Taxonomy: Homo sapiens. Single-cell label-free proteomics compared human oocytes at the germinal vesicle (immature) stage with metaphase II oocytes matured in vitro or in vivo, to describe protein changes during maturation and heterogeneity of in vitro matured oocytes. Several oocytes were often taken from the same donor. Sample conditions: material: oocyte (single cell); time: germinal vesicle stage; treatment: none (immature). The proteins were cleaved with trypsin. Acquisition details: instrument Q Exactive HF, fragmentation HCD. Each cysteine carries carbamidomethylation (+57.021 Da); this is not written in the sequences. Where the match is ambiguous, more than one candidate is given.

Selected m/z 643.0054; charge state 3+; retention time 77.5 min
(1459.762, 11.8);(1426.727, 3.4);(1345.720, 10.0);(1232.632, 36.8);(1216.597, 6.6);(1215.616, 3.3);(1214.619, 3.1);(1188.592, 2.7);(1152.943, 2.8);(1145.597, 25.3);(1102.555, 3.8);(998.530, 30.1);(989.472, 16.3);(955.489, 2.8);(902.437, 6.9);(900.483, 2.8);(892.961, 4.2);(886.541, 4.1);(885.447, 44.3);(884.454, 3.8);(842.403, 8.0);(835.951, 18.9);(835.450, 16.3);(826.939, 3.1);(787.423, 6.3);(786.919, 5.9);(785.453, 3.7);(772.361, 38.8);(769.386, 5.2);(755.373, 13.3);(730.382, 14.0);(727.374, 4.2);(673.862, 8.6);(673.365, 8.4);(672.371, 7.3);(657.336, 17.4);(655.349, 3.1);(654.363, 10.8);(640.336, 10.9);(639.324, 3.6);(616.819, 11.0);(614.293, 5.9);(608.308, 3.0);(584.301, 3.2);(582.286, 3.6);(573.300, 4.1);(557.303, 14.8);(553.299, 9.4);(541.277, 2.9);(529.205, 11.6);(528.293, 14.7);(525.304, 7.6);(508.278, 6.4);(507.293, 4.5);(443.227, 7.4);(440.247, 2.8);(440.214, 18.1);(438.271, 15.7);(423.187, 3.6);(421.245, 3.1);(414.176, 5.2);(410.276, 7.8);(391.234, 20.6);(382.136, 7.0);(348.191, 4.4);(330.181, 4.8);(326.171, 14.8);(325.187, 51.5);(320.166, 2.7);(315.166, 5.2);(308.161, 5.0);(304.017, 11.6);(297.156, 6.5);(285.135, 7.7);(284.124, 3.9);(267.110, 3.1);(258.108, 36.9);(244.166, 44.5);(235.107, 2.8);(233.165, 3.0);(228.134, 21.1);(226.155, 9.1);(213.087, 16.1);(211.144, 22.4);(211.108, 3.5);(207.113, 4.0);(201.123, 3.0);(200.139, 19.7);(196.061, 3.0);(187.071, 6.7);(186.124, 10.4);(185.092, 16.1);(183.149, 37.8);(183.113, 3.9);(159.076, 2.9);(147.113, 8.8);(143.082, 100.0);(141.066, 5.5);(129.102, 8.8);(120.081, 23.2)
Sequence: AADPLNLSFLLDEHFPK
Estimated probability: 99%
PTMs: none; Molecular formula: C90H135N21O26; Monoisotopic mass: 1925.9887 Da; Error: +2.9 ppm; Cleavages seen: 15 of 16; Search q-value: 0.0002; From protein: NACHT, LRR and PYD domains-containing protein 13 (NLRP13, Q86W25); Precursor neutral mass: 1925.994 Da
Peaks accounted for: F immonium at 120.081 | y1-H2O at 129.102 | b2 at 143.082 | y1 at 147.113 | AD-CO internal at 159.076 | LS-H2O internal at 183.113 | PL-CO internal at 183.149 | DP-CO internal at 185.092 | AD internal at 187.071 | LN-CO internal at 200.139 | LS internal at 201.123 | SF-CO internal at 207.113 | PL internal at 211.144 | DP internal at 213.087 | y2-H2O at 226.155 | LN internal at 228.134 | SF internal at 235.107 | y2 at 244.166 | b3 at 258.108 | EH internal at 267.110 | ADP internal at 284.124 | HF internal at 285.135 | NLS-H2O internal at 297.156 | NLS internal at 315.166 | y5-H2O^2+ at 320.166 | PLN internal at 325.187 | DPL internal at 326.171 | LSF-H2O internal at 330.181 | LSF internal at 348.191 | DEH internal at 382.136 | y3 at 391.234 | EHF internal at 414.176 | PLNL internal at 438.271 | DPLN internal at 440.214 | y7^2+ at 443.227 | PLNLS internal at 525.304 | y4 at 528.293 | DEHF internal at 529.205 | y14^3+ at 557.303 | y9^2+ at 573.300 | b6 at 582.286 | y10-NH3^2+ at 608.308 | y10^2+ at 616.819 | y5-H2O at 639.324 | y5 at 657.336 | PLNLSF internal at 672.371 | y11^2+ at 673.365 | y11^2+ 13C at 673.862 | y12^2+ at 730.382 | y6 at 772.361 | y13^2+ at 786.919 | y13^2+ 13C at 787.423 | y14-NH3^2+ at 826.939 | y14^2+ at 835.450 | y14^2+ 13C at 835.951 | y15-NH3^2+ at 884.454 | y7 at 885.447 | y15^2+ at 892.961 | y8 at 998.530 | y9 at 1145.597 | y10-H2O at 1214.619 | y10-H2O 13C at 1215.616 | y10 at 1232.632 | y11 at 1345.720 | y12 at 1459.762